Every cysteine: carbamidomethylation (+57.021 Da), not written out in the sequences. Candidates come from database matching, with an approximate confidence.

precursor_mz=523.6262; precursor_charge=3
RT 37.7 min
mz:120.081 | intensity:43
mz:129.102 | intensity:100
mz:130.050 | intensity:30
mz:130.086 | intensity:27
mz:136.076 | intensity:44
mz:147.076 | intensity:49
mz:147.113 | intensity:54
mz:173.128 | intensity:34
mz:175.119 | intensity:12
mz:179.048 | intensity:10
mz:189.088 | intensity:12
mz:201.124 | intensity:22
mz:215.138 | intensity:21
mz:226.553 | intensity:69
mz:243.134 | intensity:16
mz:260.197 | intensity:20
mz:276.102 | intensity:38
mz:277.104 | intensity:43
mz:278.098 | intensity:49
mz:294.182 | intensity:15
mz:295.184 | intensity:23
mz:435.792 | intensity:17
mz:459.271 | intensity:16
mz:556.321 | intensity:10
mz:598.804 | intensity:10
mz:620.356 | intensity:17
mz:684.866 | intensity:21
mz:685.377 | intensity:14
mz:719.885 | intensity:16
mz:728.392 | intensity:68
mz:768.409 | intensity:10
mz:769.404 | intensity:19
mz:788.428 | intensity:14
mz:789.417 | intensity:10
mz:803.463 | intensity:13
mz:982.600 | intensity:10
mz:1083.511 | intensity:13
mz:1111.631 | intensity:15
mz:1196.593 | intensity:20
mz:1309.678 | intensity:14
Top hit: LSEQEQVRPEIIK
Posterior probability: 0.99
PTMs: none | Chemical formula: C68H117N19O23 | Calculated mass: 1567.8570 Da | Explained intensity: 43% | Cleavages seen: 8 of 12 | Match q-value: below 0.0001 | Source protein: Corrinoid adenosyltransferase (Ferpe_0369, H9UAG6) | Location: 133-145 | Taxon: Fervidobacterium pennivorans | Residues the ladder does not order: Q6-E10
Labelled peaks:
mz:120.081 | intensity:43 | ann:?
mz:129.102 | intensity:100 | ann:y1-H2O
mz:130.050 | intensity:30 | ann:?
mz:130.086 | intensity:27 | ann:y1-NH3
mz:136.076 | intensity:44 | ann:?
mz:147.076 | intensity:49 | ann:?
mz:147.113 | intensity:54 | ann:y1
mz:173.128 | intensity:34 | ann:a2
mz:175.119 | intensity:12 | ann:?
mz:179.048 | intensity:10 | ann:?
mz:189.088 | intensity:12 | ann:?
mz:201.124 | intensity:22 | ann:b2
mz:215.138 | intensity:21 | ann:?
mz:226.553 | intensity:69 | ann:?
mz:243.134 | intensity:16 | ann:?
mz:260.197 | intensity:20 | ann:y2
mz:276.102 | intensity:38 | ann:?
mz:277.104 | intensity:43 | ann:?
mz:278.098 | intensity:49 | ann:?
mz:294.182 | intensity:15 | ann:?
mz:295.184 | intensity:23 | ann:?
mz:435.792 | intensity:17 | ann:?
mz:459.271 | intensity:16 | ann:?
mz:556.321 | intensity:10 | ann:y9++
mz:598.804 | intensity:10 | ann:b10++
mz:620.356 | intensity:17 | ann:y10++
mz:684.866 | intensity:21 | ann:y11++
mz:685.377 | intensity:14 | ann:?
mz:719.885 | intensity:16 | ann:y12-NH3++
mz:728.392 | intensity:68 | ann:y12++
mz:768.409 | intensity:10 | ann:?
mz:769.404 | intensity:19 | ann:?
mz:788.428 | intensity:14 | ann:?
mz:789.417 | intensity:10 | ann:?
mz:803.463 | intensity:13 | ann:?
mz:982.600 | intensity:10 | ann:y8
mz:1083.511 | intensity:13 | ann:?
mz:1111.631 | intensity:15 | ann:y9
mz:1196.593 | intensity:20 | ann:b10
mz:1309.678 | intensity:14 | ann:b11

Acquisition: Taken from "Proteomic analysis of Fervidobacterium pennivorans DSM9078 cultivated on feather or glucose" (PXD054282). organism=Fervidobacterium pennivorans DSM 9078. Sample details: strain: DSM 9078; genome: CP003260. For digestion, trypsin was used. Recorded on Orbitrap Exploris 480.